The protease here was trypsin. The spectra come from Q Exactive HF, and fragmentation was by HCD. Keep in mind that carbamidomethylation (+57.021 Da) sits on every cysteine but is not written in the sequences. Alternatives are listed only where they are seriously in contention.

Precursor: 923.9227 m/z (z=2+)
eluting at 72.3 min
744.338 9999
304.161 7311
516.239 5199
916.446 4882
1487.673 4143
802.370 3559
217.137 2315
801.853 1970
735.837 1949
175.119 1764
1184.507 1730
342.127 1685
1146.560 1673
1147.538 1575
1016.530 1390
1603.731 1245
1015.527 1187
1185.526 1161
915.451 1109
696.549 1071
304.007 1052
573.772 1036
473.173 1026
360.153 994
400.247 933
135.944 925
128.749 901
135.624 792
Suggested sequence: MLDPEDMVNSAKPDER
P(correct): 99%
Mods: none
Elemental formula: C75H123N21O29S2
Intensity explained: 74%
Bonds covered: 8 of 15
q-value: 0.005
Precursor neutral mass: 1845.831 Da
Residues whose order the peaks leave open: M1-L2, P4-D6, N9-K12, P13-D14
Fragment ions: y1 175.119 | a2 217.137 | y2 304.161 | internal-DPE 342.127 | b3 360.153 | y4 516.239 | y10++ 573.772 | y13-NH3++ 735.837 | y13++ 744.338 | y14++ 801.853 | y8 916.446 | y9 1015.527 | y9 isotope 1016.530 | y10 1146.560 | y13 1487.673